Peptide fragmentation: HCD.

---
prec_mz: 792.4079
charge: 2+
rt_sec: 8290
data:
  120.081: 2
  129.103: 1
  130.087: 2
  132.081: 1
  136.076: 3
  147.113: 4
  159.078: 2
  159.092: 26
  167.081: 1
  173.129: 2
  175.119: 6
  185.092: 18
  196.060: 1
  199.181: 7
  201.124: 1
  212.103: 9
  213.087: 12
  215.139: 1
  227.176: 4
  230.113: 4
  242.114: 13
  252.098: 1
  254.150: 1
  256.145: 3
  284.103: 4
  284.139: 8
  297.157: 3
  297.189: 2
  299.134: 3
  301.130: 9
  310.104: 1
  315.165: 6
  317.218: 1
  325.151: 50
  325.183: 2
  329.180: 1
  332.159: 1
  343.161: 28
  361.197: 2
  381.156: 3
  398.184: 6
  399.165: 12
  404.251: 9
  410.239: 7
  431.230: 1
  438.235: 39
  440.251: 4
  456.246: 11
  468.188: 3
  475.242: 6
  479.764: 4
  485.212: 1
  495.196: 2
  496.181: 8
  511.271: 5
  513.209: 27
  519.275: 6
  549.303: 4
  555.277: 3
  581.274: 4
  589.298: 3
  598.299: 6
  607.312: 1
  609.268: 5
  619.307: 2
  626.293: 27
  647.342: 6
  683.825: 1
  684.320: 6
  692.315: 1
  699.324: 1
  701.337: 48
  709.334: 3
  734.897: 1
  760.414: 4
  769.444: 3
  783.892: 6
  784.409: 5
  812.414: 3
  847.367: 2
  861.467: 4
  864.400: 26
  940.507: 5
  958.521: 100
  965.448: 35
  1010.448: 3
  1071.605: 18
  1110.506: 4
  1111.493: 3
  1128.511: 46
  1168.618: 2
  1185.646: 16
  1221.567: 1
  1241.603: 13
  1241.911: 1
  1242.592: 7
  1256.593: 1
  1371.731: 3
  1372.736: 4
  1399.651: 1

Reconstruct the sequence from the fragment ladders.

From precursor m/z 792.4079 and charge 2+, the neutral mass comes to 1582.801 Da.

For the y series, read from the C-terminus and start from water plus a proton (19.018):
y1 147.113: +128.095 = K
y3 317.218: +170.105 = tentatively A + V, or G + L/I, order unknown
y4 404.251: +87.033 = S
y5 519.275: +115.024 = D
y6 647.342: +128.067 = Q
y7 760.414: +113.072 = L/I
y8 861.467: +101.053 = T
y9 958.521: +97.054 = P
y10 1071.605: +113.084 = L/I
y11 1185.646: +114.041 = N
y12 1371.731: +186.085 = W
From: last y ion; to: whole peptide (MH+); difference: 212.08 = tentatively D + P, order unknown

b series | from N-terminus | start H+ (1.007):
b2 213.087: +212.080 = tentatively D + P, order unknown
b3 399.165: +186.078 = W
b4 513.209: +114.044 = N
b5 626.293: +113.084 = L/I

Together the steps give [212.080]WNLPTLQDS[170.105]K, with each open stretch written as its mass. I and L are not distinguished.

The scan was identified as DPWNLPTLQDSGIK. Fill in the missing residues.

212.080: DP, 212.080 by calculation
170.105: GI, 170.106 by calculation
Peptide mass: 1582.799 Da (calculated).

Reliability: confident, 99%
Marked peaks: 129.10 -> y1-18, 130.09 -> y1-17, 147.11 -> y1, 159.09 -> imm(W), 185.09 -> a2, 213.09 -> b2, 317.22 -> y3, 381.16 -> b3-18, 398.18 -> int(PWN), 399.17 -> b3, 404.25 -> y4, 440.25 -> int(PTLQ), 479.76 -> y9(2+), 485.21 -> a4, 495.20 -> b4-18, 496.18 -> b4-17, 513.21 -> b4, 519.28 -> y5, 555.28 -> int(PTLQD), 598.30 -> a5, 609.27 -> b5-17, 626.29 -> b5, 647.34 -> y6, 734.90 -> y13(2+), 760.41 -> y7, 783.89 -> precursor-17(2+), 861.47 -> y8, 940.51 -> y9-18, 958.52 -> y9, 1071.61 -> y10, 1168.62 -> y11-17, 1185.65 -> y11, 1371.73 -> y12, 1372.74 -> y12 isotope